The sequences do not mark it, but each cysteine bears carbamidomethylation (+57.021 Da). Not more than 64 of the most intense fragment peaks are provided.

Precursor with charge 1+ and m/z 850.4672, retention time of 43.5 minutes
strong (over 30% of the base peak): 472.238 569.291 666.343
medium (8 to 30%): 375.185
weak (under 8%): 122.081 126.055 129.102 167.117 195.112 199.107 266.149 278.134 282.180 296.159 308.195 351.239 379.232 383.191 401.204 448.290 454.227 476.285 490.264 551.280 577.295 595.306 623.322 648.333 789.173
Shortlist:
#1 LAPPPPTSA (99%)
Theoretical neutral mass: 849.4596 Da
Error: +0.4 ppm
Intensity explained: 94%
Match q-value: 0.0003
From protein: WAS/WASL-interacting protein family member 2 (WIPF2, Q8TF74)
Protein positions: 294-302
Order not fixed by the main ion series: L1-A2, T7-A9
Explained peaks: [(167.12, "int(PP-CO)"), (195.11, "int(PP)"), (199.11, "int(PT)"), (266.15, "int(APP)"), (278.13, "y3+"), (282.18, "b3+"), (296.16, "int(PPT)"), (351.24, "a4+"), (375.19, "y4+"), (379.23, "b4+"), (383.19, "int(PPTS)"), (448.29, "a5+"), (454.23, "y5-H2O+"), (472.24, "y5+"), (476.29, "b5+"), (490.26, "int(PPPPT)"), (551.28, "y6-H2O+"), (569.29, "y6+"), (577.30, "int(PPPPTS)"), (648.33, "y7-H2O+"), (666.34, "y7+")]

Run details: Sample conditions: organism: Homo sapiens infected with Mycobacterium bovis BCG; strain: THP-1; material: macrophage-like cells (PMA-differentiated); treatment: infection with BCG-GFP; extract: HLA class I-bound peptides (W6/32 immunoprecipitation); fraction: pooled odd HPLC fractions. The workflow contained no protease digestion step. The spectra were recorded on Orbitrap Fusion Lumos.